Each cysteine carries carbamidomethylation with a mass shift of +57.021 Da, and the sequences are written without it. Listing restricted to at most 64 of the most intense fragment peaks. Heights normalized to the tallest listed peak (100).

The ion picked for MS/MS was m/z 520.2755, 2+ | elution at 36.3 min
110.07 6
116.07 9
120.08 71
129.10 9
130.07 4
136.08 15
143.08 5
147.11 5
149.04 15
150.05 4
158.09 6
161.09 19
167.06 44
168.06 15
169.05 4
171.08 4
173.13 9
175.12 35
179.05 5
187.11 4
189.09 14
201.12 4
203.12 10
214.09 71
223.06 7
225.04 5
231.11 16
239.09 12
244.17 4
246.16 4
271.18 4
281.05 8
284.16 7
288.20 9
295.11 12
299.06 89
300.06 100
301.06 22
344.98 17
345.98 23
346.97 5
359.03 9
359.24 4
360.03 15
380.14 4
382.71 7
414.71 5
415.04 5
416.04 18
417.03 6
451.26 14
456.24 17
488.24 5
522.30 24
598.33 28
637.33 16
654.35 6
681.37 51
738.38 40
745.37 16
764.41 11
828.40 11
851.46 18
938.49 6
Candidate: TSLTDYIAR (confident)
Chemical formula: C45H74N12O16; Mass error: +1.8 ppm; Matched intensity: 20%; Bond coverage: 8 of 8; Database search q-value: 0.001; Neutral mass: 1038.536 Da; Termini: one end was not made by the enzyme; Order taken from the database: none
Assigned peaks:
immonium Y 136.08
y1-NH3+ 158.09
a2+ 161.09
b2-H2O+ 171.08
y1+ 175.12
b2+ 189.09
y2+ 246.16
b3-H2O+ 284.16
y3+ 359.24
y4+ 522.30
y5+ 637.33
y6+ 738.38
y7+ 851.46
y8+ 938.49

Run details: Digestion of the proteins employed trypsin. Setup: Q Exactive, HCD.